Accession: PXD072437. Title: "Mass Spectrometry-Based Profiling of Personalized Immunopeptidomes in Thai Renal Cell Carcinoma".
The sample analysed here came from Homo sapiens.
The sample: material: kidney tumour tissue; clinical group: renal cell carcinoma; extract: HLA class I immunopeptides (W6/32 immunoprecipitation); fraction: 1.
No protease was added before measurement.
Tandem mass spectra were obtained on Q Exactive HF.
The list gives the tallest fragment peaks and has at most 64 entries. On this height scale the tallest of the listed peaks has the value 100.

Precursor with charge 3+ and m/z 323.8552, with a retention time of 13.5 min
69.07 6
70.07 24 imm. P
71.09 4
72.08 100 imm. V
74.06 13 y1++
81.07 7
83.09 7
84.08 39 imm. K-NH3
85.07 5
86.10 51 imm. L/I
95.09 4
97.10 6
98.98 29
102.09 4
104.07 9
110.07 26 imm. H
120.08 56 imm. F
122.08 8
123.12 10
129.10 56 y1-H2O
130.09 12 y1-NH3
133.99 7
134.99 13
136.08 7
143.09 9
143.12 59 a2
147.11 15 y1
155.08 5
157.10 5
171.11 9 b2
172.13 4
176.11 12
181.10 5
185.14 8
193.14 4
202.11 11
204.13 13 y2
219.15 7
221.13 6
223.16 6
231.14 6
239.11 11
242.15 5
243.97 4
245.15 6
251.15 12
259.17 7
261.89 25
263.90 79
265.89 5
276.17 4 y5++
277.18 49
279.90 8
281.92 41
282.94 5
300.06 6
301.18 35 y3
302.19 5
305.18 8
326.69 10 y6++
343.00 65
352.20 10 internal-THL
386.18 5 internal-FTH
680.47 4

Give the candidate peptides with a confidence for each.
AVFTHLPGK (almost certain, 99%)

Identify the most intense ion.
Peak m/z 72.08 -> imm. V: the immonium ion of valine.

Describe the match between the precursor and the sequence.
We calculate m/z 323.8554, so the error is -0.6 ppm.